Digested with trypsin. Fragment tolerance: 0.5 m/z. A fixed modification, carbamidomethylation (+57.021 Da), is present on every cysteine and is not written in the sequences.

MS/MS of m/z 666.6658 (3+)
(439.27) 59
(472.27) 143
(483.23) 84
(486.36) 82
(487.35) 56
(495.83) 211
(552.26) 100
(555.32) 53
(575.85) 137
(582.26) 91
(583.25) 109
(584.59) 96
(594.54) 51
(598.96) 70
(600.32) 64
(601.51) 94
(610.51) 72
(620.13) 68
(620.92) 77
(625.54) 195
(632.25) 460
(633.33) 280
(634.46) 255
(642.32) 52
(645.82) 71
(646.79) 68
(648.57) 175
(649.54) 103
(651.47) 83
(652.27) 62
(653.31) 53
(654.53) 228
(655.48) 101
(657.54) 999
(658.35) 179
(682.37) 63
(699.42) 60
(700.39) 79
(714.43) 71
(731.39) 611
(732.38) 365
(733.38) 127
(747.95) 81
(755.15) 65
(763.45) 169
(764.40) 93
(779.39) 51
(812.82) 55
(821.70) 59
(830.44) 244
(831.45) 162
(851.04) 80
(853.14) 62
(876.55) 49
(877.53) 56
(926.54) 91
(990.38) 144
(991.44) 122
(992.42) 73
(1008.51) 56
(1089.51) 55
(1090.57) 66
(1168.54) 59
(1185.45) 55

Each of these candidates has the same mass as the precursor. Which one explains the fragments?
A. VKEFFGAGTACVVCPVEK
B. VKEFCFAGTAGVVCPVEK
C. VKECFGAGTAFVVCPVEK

A, i.e. VKEFFGAGTACVVCPVEK. How many b and y ions does each candidate match? 20 for A, 13 for B and 11 for C.

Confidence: 0.99
Assignments: 472.27 [y4]; 486.36 [b4-H2O]; 495.83 [y8++ or b10-H2O++]; 575.85 [b11-H2O++]; 582.26 [y10++]; 610.51 [y11++]; 625.54 [b12-H2O++]; 632.25 [y5]; 645.82 [y12++]; 651.47 [b5]; 714.43 [y6-NH3]; 731.39 [y6]; 732.38 [y6 isotope]; 747.95 [y14++]; 779.39 [b7]; 830.44 [y7]; 831.45 [y7 isotope]; 926.54 [b17++]; 990.38 [y8]; 1008.51 [b10]; 1168.54 [b11]